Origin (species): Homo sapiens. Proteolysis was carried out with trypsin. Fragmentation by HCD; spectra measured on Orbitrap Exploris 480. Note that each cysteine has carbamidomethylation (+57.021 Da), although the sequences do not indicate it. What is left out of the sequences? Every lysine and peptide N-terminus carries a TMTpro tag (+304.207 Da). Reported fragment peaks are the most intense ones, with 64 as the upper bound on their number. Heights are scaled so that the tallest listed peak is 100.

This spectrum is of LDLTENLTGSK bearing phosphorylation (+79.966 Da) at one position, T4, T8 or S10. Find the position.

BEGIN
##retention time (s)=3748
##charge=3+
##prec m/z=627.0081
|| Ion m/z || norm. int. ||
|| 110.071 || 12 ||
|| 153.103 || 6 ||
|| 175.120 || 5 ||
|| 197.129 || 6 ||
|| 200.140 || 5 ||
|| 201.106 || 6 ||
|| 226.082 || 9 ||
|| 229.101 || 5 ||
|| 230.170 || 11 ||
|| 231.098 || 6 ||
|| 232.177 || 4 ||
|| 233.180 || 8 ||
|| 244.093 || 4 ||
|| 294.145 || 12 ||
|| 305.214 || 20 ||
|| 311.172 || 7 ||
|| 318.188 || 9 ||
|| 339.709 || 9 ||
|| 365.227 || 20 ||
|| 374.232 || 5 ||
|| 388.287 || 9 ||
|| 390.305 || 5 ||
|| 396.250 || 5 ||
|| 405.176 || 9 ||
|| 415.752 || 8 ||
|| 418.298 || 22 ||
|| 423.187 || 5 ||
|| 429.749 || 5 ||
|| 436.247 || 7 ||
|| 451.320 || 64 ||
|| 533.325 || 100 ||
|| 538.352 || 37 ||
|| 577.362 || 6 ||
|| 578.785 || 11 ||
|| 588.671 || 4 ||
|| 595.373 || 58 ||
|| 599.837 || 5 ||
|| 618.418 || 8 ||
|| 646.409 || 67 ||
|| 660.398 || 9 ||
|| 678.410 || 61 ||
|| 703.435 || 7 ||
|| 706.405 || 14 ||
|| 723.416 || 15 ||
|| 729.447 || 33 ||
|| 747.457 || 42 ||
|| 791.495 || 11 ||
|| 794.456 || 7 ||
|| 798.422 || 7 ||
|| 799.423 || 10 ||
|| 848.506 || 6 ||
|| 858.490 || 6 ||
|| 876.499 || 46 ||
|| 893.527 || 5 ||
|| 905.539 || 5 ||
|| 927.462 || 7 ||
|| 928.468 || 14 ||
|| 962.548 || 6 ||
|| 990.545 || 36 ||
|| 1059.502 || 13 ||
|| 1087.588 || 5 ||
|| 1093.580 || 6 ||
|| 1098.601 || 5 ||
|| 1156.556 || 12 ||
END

The peptide is LDLTENLT[Phospho]GSK; the site is T8. Putting the modification on T8 matches y2 at 538.352 and y3 at 595.373; putting it on S10 does not. b4 at 747.457, b5 at 876.499 and b6 at 990.545 can be matched with the modification on T8, but not with it on T4.

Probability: 99%
Peak annotations: {"451.320": "y1", "538.352": "y2", "595.373": "y3", "418.298": "b1", "533.325": "b2", "646.409": "b3", "747.457": "b4", "876.499": "b5", "990.545": "b6", "577.362": "y3-H2O", "678.410": "y4-H3PO4", "339.709": "y4-H3PO4++", "791.495": "y5-H3PO4", "396.250": "y5-H3PO4++", "905.539": "y6-H3PO4", "729.447": "b4-H2O", "858.490": "b5-H2O", "390.305": "a1", "618.418": "a3", "848.506": "a5", "962.548": "a6", "226.082": "internal EN-H2O", "231.098": "internal TE", "244.093": "internal EN", "305.214": "cleaved tag"}